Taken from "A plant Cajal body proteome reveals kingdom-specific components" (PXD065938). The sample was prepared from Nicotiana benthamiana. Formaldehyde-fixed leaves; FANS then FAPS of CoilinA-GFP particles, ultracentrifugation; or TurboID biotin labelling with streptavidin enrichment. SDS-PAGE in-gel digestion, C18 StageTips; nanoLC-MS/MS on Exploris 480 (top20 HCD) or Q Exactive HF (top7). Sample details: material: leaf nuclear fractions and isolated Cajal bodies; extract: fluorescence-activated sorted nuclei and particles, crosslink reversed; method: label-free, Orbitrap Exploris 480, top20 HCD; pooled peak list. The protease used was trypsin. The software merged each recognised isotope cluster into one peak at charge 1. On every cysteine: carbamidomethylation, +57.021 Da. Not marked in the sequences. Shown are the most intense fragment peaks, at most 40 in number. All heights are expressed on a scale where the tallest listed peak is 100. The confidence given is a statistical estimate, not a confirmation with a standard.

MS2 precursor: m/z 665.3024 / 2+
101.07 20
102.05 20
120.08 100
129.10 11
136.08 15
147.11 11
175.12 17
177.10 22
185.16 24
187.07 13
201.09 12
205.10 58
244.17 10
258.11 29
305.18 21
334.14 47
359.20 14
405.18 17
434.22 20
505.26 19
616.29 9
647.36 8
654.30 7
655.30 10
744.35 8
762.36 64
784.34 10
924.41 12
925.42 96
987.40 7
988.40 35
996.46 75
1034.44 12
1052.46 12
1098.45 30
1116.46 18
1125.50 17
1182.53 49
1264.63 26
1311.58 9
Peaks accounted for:
147.11 y(1) +K
305.18 y(3) +SA
434.22 y(4) +E
505.26 y(5) +A
762.36 y(7) +EQ
925.42 y(8) +Y
996.46 y(9) +A
1125.50 y(10) +E
1182.53 y(11) +G
205.10 b(2) +FG
334.14 b(3) +E
405.18 b(4) +A
129.10 y(1)-H2O
616.29 y(6)-NH3
744.35 y(7)-H2O
177.10 a(2)
187.07 internal GE
201.09 internal EA
258.11 internal EQ
101.07 Q immonium
102.05 E immonium
120.08 F immonium
136.08 Y immonium
Candidate sequences: {"FGEAYEQAESAK": "99%"}
Modified residues: none | Molecular formula: C58H84N14O22 | Monoisotopic mass: 1328.5885 Da | Share of listed intensity explained: 74% | Backbone bonds with an ion: 9 of 11 | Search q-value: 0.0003 | Observed mass: 1328.590 Da